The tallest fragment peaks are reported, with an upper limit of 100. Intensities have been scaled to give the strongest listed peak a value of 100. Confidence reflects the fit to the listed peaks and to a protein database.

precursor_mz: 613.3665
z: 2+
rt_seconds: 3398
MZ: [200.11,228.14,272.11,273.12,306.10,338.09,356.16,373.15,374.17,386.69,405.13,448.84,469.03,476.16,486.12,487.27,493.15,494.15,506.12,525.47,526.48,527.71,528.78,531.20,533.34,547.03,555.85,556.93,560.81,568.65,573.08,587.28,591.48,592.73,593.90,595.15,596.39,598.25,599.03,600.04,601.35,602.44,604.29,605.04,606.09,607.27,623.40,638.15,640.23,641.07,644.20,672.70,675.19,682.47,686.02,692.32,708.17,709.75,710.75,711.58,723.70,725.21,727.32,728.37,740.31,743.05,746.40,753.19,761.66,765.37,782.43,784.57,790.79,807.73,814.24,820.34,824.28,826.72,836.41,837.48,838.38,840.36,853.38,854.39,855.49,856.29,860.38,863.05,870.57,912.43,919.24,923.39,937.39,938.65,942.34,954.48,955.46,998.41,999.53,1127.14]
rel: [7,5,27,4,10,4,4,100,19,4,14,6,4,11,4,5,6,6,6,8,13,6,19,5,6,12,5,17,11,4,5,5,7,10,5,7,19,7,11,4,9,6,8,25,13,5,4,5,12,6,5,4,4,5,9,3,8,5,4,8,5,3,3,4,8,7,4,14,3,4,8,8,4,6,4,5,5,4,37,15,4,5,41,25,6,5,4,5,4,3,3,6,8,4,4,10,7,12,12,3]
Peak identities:
200.11 a2
228.14 b2
272.11 y2
373.15 y3
374.17 y3 isotope
486.12 y4
604.29 precursor-18^2+
727.32 y6
740.31 b7
836.41 b8-17
837.48 b8-17 isotope
840.36 y7
853.38 b8
854.39 b8 isotope
937.39 b9-17
954.48 b9
955.46 b9 isotope
998.41 y9
Suggested sequence: NIGTLQLLTPR 99%
Mods: none | Monoisotopic mass: 1224.7190 Da | Precursor error: -0.5 ppm | Cleavages seen: 6 of 10 | Precursor neutral mass: 1224.718 Da | Stretches of unproven order: N1-I2, G3-T4, Q6-L7, P10-R11

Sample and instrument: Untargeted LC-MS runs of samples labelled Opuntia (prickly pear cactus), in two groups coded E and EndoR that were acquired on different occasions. The protease used was trypsin. Tandem mass spectra were obtained by CID. The fragment scans are low resolution (about ±0.5 m/z).